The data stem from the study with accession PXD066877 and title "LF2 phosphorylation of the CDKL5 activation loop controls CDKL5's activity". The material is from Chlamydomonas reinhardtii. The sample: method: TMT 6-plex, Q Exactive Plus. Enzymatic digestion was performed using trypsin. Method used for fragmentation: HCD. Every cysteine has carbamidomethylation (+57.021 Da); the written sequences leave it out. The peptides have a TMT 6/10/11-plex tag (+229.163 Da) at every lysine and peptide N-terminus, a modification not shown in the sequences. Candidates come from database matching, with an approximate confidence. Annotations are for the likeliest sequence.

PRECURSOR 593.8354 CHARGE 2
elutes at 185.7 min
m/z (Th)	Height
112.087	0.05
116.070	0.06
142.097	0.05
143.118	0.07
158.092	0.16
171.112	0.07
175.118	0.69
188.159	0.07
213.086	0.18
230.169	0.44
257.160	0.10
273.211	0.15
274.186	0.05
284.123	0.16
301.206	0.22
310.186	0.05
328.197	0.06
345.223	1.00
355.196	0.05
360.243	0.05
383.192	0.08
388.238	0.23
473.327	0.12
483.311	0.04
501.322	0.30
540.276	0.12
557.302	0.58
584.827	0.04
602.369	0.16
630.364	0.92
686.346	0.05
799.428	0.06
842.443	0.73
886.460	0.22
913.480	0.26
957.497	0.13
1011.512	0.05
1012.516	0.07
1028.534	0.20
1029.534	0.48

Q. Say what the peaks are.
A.
112.087 → R-NH3 immonium
143.118 → internal AV-CO
158.092 → y1-NH3
171.112 → internal AV
175.118 → y1
213.086 → internal PD
230.169 → whole tag
257.160 → y2-NH3
273.211 → a1
274.186 → y2
284.123 → internal PDA
301.206 → b1
328.197 → y3-NH3
345.223 → y3
360.243 → a2
383.192 → internal PDAV
388.238 → b2
473.327 → a3
483.311 → b3-H2O
501.322 → b3
540.276 → y5-NH3
557.302 → y5
584.827 → precursor-H2O^2
602.369 → a4
630.364 → b4
686.346 → y6
799.428 → y7
842.443 → b6
886.460 → y8
913.480 → b7

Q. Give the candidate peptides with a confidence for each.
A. ASLEPDAVR (firm, 99%)

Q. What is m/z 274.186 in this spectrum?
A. Assignment for m/z 274.186: y2, i.e. the last 2 residues (VR), charge 1+.

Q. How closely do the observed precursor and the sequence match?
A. With a calculated m/z of 593.8351, the error comes to +0.5 ppm.